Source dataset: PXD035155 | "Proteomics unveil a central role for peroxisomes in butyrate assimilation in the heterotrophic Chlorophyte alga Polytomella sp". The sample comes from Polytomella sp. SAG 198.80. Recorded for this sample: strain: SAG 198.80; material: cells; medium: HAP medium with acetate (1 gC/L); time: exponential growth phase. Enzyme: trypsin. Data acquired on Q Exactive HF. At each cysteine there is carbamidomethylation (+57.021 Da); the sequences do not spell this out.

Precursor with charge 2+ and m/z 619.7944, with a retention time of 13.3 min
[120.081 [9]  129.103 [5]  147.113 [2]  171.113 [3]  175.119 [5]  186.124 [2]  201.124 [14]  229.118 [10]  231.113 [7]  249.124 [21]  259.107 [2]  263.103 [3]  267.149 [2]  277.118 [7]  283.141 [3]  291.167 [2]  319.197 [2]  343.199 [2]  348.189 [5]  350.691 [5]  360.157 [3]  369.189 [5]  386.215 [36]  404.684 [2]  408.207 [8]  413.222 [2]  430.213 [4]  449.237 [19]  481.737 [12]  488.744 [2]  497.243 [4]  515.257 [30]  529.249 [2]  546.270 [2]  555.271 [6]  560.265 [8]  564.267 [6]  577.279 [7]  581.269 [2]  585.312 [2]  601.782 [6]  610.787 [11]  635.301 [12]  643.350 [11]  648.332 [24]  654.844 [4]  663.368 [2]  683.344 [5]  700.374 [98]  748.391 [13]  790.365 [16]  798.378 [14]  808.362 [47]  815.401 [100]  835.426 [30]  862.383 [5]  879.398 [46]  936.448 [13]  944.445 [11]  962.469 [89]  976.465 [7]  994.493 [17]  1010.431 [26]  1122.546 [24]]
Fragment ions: {"175.119": "y1 +R", "386.215": "y3 +PN", "515.257": "y4 +E", "643.350": "y5 +K", "700.374": "y6 +G", "350.691": "y6++", "815.401": "y7 +D", "408.207": "y7++", "962.469": "y8 +F", "481.737": "y8++", "555.271": "y9++ +F", "277.118": "b2 +EF", "369.189": "y3-NH3", "497.243": "y4-H2O", "683.344": "y6-NH3", "798.378": "y7-NH3", "546.270": "y9-H2O++", "259.107": "b2-H2O", "249.124": "a2", "610.787": "prec-H2O++", "186.124": "internal GK", "263.103": "internal FD", "120.081": "immonium F"}
Sequence: EFFDGKEPNR (99%)
Mods: none
Molecular formula: C55H79N15O18
Monoisotopic mass: 1237.5728 Da
Error: +1.2 ppm
Share of listed intensity explained: 54%
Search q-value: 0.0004
Measured neutral mass: 1237.574 Da
Order not shown by the fragments: P8-N9